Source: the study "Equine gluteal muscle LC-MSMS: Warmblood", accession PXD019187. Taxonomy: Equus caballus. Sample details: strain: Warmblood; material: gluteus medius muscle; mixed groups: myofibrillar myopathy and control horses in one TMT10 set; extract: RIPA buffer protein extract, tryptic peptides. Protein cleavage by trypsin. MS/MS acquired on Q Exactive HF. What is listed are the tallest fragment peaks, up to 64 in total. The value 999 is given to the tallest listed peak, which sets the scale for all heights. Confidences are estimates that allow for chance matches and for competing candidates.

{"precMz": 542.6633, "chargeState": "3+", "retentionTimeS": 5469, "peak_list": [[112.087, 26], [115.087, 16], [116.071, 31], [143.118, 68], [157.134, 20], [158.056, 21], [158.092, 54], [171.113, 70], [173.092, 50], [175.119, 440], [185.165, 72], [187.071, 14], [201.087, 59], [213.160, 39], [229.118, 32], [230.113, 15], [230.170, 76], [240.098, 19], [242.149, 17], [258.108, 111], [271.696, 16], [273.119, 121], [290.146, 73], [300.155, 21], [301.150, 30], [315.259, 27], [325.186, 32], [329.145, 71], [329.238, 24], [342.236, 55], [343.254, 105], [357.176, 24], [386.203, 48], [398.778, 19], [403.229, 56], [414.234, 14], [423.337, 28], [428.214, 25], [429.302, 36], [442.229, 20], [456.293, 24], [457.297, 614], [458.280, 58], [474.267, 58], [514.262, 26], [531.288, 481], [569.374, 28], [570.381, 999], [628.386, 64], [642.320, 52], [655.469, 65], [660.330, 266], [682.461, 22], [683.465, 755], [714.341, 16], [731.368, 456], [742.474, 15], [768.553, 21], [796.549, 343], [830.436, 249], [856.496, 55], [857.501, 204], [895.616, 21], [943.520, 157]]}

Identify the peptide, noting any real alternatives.
(+229.16)-LNIIIVAEGAIDR - 99%

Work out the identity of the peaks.
imm R-NH3 (112.087), internal-VA-CO (143.118), y1-NH3 (158.092), internal-VA (171.113), internal-AE-CO (173.092), y1 (175.119), internal-IV-CO (185.165), internal-EG (187.071), internal-AE (201.087), internal-IV (213.160), internal-ID (229.118), cleaved tag (230.170), internal-AEG-H2O (240.098), internal-GAI (242.149), internal-AEG (258.108), y2-NH3 (273.119), y2 (290.146), internal-VAE (300.155), a1 (315.259), internal-AEGA (329.145), b1 (343.254), internal-VAEG (357.176), y3-NH3 (386.203), y3 (403.229), a2 (429.302), b2 (457.297), y4 (474.267), y5-NH3 (514.262), y5 (531.288), b3 (570.381), y6-H2O (642.320), a4 (655.469), y6 (660.330), b4 (683.465), y7-NH3 (714.341), y7 (731.368), a5 (768.553), b5 (796.549), y8 (830.436), b6 (895.616), y9 (943.520)

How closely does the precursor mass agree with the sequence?
Calculated m/z 542.6644 implies an error of -2.1 ppm.

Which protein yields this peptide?
ATP-dependent 6-phosphofructokinase, muscle type (PFKM, Q867C9), residues 257 to 269.

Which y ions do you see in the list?
y1, y2, y3, y4, y5, y6, y7, y8 and y9.